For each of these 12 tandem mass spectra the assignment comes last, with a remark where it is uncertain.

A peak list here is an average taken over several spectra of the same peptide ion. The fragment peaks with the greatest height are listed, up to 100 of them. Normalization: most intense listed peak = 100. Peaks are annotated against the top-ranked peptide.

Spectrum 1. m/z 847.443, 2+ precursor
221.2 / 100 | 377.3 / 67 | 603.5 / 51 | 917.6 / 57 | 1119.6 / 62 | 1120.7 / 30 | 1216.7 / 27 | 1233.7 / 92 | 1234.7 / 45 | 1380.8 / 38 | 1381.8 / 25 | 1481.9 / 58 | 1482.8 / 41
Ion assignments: y3 +TEK at 377.3; y5 +LL at 603.5; y7 +WQ at 917.6; y9 +SD at 1119.6; y10 +N at 1233.7; y11 +F at 1380.8; y12 +T at 1481.9; y10-NH3 at 1216.7; y9 M+1 at 1120.7; y10 M+1 at 1234.7; y11 M+1 at 1381.8; y12 M+1 at 1482.8
Best hit: IVTFNSDWQLLTEK, probability 0.99
Modified residues: none

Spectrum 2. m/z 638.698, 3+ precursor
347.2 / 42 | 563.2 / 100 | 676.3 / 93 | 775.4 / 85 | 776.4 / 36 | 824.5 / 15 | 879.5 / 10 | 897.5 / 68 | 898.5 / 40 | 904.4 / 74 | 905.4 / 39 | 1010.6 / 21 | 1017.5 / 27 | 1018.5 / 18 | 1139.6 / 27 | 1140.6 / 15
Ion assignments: y3 +AEK at 347.2; y5 +SE at 563.2; y6 +I at 676.3; y7 +V at 775.4; y8 +E at 904.4; y9 +L at 1017.5; b8 at 897.5; b9 +L at 1010.6; b10 +E at 1139.6; b8-H2O at 879.5; y7 M+1 at 776.4; b8 M+1 at 898.5; y8 M+1 at 905.4; y9 M+1 at 1018.5; b10 M+1 at 1140.6
Best hit: KLTALLEQLEVISEAEK, probability 0.90
Modified residues: none

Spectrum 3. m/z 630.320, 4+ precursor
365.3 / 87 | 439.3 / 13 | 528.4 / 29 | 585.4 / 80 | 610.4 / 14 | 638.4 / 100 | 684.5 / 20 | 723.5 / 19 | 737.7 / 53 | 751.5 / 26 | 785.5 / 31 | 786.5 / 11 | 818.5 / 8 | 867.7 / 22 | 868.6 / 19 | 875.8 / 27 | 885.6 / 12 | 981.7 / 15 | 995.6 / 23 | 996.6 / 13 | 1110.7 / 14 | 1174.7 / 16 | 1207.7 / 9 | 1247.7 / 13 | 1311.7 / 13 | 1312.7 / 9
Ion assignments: y4 at 528.4; y5 +G at 585.4; y6 +V at 684.5; y7 +T at 785.5; y10 +EIM(+15.99) at 1174.7; y11 +H at 1311.7; b3 +HNI at 365.3; b5 +IC(+57.02) at 638.4; b6 +I at 751.5; b8 +ED at 995.6; b10 +LV at 1207.7; b12++ +HE at 737.7; b14++ +IM(+15.99) at 867.7; y15-H2O++ at 875.8; a5 at 610.4; a6 at 723.5; y7 M+1 at 786.5; b8 M+1 at 996.6; y11 M+1 at 1312.7
Best hit: HNIIC(+57.02)IEDLVHEIM(+15.99)TVGPHFK, probability 0.99
Modified residues: carbamidomethylation on C5 and oxidation on M14

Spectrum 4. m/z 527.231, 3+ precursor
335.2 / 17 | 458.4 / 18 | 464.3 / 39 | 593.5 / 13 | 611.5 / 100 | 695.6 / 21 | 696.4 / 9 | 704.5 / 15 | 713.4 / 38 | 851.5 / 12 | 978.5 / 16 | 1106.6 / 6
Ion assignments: y3 +STK at 335.2; y6 +TNY at 713.4; y9 +GAH at 978.5; y11 +GA at 1106.6; y12++ +N(+0.98) at 611.5; y13++ +W at 704.5; y13-H2O+++ or y13-NH3+++ at 464.3
Best hit: GDWN(+0.98)GAGAHTNYSTK, probability 0.85
Modified residues: deamidation on N4

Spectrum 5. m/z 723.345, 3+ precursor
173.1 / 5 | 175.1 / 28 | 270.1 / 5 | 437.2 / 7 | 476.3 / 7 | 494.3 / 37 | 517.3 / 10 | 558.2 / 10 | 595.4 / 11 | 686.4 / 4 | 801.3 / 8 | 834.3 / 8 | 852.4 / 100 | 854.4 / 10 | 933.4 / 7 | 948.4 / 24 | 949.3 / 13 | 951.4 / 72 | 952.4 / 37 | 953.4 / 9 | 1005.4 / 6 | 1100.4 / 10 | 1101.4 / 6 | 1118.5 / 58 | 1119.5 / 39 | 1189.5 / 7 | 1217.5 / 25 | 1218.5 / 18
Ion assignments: y1 +R at 175.1; y3 +YV at 437.2; y4 +G at 494.3; y7 +DDQ at 852.4; y8 +V at 951.4; b8 at 948.4; b10 +IG at 1118.5; b11 +V at 1217.5; y7-H2O at 834.3; y8-H2O at 933.4; b10-H2O at 1100.4; a11 at 1189.5; b8 M+1 at 949.3; y8 M+1 at 952.4; b10-H2O M+1 at 1101.4; b10 M+1 at 1119.5; b11 M+1 at 1218.5
Best hit: FGWFHTGDIGVVDDQGYVR, probability 0.90
Modified residues: none

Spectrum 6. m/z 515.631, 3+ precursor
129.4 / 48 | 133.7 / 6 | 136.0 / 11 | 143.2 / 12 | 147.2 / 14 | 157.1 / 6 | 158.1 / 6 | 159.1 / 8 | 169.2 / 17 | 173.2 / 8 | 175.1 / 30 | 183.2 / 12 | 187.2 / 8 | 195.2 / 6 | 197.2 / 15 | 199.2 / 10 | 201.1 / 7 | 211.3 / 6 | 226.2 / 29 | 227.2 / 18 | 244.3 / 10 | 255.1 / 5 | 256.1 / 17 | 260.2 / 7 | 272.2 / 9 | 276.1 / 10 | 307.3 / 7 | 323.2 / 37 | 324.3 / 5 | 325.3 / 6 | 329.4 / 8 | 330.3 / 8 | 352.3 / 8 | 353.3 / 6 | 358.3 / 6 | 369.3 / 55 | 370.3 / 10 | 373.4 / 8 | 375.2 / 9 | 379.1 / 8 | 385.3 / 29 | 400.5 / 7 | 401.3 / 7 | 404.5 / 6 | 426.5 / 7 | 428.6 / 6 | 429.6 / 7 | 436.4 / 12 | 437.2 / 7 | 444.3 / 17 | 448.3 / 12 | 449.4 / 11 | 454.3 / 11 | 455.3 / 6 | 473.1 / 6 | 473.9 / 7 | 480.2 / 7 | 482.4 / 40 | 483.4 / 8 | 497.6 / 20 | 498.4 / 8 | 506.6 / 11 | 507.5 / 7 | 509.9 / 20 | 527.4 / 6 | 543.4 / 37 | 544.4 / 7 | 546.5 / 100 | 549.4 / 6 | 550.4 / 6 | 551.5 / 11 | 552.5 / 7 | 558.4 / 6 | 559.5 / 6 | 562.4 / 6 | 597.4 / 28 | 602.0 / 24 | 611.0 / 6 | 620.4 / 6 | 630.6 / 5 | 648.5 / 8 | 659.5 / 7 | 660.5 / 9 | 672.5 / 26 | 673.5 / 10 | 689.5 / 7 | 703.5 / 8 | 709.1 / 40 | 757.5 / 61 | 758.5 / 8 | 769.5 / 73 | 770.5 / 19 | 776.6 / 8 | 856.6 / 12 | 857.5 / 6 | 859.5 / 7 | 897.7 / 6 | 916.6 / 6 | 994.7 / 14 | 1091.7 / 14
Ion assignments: y1 +R at 175.1; y2 +P at 272.2; y3 +T at 373.4; y3++ at 187.2; y4 +A at 444.3; y5 +V at 543.4; y6 +E at 672.5; y7 +P at 769.5; y7++ at 385.3; y8 +K at 897.7; y9 +P at 994.7; y10 +P at 1091.7; y10++ at 546.5; y11++ +E at 611.0; y12++ +V at 660.5; y13++ +P at 709.1; b2 +KP at 226.2; b3 +V at 325.3; b4 +E at 454.3; b5++ +P at 276.1; b6 +P at 648.5; b7 +K at 776.6; y1-H2O at 157.1; y11-H2O++ at 602.0; b3-H2O at 307.3; b4-H2O at 436.4; b8-NH3 at 856.6; a6 at 620.4; b5 or b10++ at 551.5; prec-H2O+++ at 509.9; y5 M+1 at 544.4; y6 M+1 at 673.5; y7 M+1 at 770.5; b8-NH3 M+1 at 857.5
Best hit: KPVEPPKPEVATPR, probability 0.99
Modified residues: none

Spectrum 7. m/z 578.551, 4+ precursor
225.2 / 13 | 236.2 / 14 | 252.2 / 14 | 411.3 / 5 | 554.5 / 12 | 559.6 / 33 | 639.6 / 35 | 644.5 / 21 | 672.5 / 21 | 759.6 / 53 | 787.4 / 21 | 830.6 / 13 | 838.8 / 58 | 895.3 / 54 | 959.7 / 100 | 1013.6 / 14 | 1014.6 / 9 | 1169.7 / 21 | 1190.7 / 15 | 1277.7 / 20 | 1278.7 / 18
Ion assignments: y11 at 1190.7; y12 +S at 1277.7; y12++ at 639.6; y15++ +FNH at 838.8; y15+++ at 559.6; y16++ +L at 895.3; y5-H2O at 554.5; b3-H2O at 236.2; y12 M+1 at 1278.7
Best hit: GPVGVILFNHSDADFAVKPGDR, probability 0.60

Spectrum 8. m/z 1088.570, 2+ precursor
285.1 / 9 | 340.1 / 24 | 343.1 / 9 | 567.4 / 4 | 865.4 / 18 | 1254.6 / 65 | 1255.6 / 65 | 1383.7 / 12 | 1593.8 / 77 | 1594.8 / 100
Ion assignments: y6 at 865.4; y9 +PYE at 1254.6; y10 +E at 1383.7; y12 +PL at 1593.8; y9 M+1 at 1255.6
Best hit: ILDAGLPLEPYEWYLDLR, probability 0.60

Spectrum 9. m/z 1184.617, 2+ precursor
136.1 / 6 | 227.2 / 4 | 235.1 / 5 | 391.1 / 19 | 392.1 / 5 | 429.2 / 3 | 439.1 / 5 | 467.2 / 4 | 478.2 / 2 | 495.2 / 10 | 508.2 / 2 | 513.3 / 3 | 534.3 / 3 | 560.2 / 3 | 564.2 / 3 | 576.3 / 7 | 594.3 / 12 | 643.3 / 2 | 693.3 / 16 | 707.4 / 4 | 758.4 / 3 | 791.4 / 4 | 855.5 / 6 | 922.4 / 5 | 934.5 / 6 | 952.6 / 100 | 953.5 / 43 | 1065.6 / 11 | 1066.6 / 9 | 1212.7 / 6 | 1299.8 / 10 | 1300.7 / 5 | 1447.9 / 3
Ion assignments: y7 at 758.4; y8 +P at 855.5; y9 +P at 952.6; y10 +I at 1065.6; y11 +F at 1212.7; y12 +S at 1299.8; b3 +INY at 391.1; b7 at 791.4; b8 +M at 922.4; y9-H2O at 934.5; imm. Y at 136.1; b3 M+1 at 392.1; y9 M+1 at 953.5; y12 M+1 at 1300.7
Best hit: INYVEGDMFSFIPPAQTVVLK, probability 0.90
Modified residues: none

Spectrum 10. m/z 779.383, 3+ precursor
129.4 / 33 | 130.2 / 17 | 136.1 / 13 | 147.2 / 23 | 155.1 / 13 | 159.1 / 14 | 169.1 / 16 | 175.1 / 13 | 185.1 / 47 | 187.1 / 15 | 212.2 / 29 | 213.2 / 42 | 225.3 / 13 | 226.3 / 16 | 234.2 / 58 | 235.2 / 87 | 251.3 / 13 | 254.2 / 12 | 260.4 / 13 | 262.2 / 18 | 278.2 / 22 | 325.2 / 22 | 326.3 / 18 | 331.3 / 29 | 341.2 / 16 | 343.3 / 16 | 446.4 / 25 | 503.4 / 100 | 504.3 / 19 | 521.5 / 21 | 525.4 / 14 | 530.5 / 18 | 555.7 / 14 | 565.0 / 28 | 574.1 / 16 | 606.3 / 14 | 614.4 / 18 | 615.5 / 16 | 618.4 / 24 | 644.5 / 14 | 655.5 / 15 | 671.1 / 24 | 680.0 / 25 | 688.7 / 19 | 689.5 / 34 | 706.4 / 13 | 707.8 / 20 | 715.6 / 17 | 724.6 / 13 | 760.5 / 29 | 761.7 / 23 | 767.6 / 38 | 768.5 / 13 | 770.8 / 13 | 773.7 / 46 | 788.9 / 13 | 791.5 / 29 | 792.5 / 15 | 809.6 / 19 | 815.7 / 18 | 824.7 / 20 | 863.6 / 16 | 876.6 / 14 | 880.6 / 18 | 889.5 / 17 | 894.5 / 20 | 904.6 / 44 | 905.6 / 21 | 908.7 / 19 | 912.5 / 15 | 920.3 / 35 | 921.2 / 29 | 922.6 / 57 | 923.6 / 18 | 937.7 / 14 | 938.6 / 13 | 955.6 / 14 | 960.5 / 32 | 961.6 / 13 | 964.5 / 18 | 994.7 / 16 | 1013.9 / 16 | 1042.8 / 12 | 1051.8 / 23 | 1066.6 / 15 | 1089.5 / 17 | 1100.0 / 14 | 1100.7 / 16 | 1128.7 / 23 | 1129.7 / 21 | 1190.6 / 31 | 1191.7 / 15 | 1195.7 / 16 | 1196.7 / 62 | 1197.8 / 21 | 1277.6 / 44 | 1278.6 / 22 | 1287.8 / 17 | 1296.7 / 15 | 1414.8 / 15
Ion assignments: y1 +K at 147.2; y2 +M at 278.2; y4 +PA at 446.4; y5 +G at 503.4; y6 +D at 618.4; y8 +AA at 760.5; y9 +E at 889.5; y10 +A at 960.5; y11 +E at 1089.5; y12 +T at 1190.6; y13 +S at 1277.6; y14 +H at 1414.8; y20++ at 1051.8; y21++ +P at 1100.0; b2 +HP at 235.2; b8 at 922.6; b9++ +H at 530.5; b13++ at 724.6; b14++ +E at 788.9; b15++ +A at 824.7; b7-H2O at 791.5; b8-H2O at 904.6; b13-H2O++ at 715.6; b3++ or y3++ at 175.1; b3-H2O or y3-H2O at 331.3; y19++ or b19++ at 994.7; prec-H2O+++ at 773.7; y5 M+1 at 504.3; b7-H2O M+1 at 792.5; b8 M+1 at 923.6; y10 M+1 at 961.6; y12 M+1 at 1191.7; y13 M+1 at 1278.6
Best hit: HPNILSFLHSTEAEAADGPAMK, probability 0.99
Modified residues: none

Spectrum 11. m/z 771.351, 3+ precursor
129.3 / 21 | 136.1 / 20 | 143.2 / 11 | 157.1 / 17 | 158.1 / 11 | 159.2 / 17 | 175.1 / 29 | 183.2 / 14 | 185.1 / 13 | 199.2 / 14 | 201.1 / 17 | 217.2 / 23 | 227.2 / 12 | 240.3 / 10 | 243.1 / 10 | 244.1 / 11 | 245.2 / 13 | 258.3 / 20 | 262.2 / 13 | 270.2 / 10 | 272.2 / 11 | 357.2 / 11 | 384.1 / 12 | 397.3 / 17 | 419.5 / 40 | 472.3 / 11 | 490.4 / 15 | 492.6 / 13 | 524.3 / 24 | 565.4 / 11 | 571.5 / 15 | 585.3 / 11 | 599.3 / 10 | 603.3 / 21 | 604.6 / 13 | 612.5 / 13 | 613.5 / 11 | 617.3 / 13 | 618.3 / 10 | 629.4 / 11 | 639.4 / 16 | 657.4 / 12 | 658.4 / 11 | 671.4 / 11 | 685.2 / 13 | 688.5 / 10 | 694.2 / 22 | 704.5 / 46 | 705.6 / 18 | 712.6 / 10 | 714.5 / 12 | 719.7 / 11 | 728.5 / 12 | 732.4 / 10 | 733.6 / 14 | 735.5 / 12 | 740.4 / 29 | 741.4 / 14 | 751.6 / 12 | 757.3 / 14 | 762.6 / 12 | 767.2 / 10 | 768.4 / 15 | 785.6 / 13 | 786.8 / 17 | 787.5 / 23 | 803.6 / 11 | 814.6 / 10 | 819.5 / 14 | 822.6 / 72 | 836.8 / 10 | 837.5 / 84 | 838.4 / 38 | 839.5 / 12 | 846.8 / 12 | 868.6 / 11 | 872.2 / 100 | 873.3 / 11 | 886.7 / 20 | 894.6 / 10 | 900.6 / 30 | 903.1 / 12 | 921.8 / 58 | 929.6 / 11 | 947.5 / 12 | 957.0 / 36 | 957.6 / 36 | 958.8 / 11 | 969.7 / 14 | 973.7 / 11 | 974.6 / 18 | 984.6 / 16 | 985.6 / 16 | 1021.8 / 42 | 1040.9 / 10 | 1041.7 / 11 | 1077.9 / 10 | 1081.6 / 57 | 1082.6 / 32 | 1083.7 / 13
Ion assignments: y4 at 524.3; y5 +D at 639.4; y6 +T at 740.4; y7 +P at 837.5; y7++ at 419.5; y8 +F at 984.6; y9 +P at 1081.6; b2 +GV at 157.1; b3 +T at 258.3; y2-H2O at 272.2; y7-H2O at 819.5; y6 M+1 at 741.4; y7 M+1 at 838.4; y9 M+1 at 1082.6
Best hit: GVTIMEGDAEDLPFPTDSFDR, probability 0.99
Modified residues: none

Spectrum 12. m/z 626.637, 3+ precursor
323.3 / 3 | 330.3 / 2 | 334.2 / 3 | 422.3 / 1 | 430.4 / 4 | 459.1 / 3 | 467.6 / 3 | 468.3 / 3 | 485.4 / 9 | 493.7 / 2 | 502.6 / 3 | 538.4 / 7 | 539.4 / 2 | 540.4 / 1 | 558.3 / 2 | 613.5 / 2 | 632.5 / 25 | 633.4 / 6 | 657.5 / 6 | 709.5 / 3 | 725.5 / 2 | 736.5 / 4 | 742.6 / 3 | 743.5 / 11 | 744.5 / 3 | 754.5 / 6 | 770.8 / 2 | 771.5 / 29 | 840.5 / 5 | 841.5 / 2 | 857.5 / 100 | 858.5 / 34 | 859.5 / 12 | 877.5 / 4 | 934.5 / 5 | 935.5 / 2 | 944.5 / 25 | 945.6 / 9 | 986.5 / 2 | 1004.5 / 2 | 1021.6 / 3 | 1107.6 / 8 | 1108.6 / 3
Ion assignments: y3 +YFR at 485.4; y4 +F at 632.5; y6 +PQ at 857.5; y7 +S at 944.5; y8 +Y at 1107.6; b6 at 657.5; b7 +N at 771.5; b8 +Y at 934.5; b9 +S at 1021.6; y5-H2O at 742.6; y5-NH3 at 743.5; y6-NH3 at 840.5; b5-H2O at 538.4; b7-NH3 at 754.5; b9-NH3 at 1004.5; b5-H2O M+1 at 539.4; y4 M+1 at 633.4; y5-NH3 M+1 at 744.5; y6-NH3 M+1 at 841.5; y6 M+1 at 858.5; b8 M+1 at 935.5; y7 M+1 at 945.6; y8 M+1 at 1108.6
Best hit: HTAFVTNYSPQFYFR, probability 0.90
Modified residues: none

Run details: The material is from Zea mays. How were the ions fragmented? By HCD. Fragment masses are of low resolution, good to about 0.5 m/z.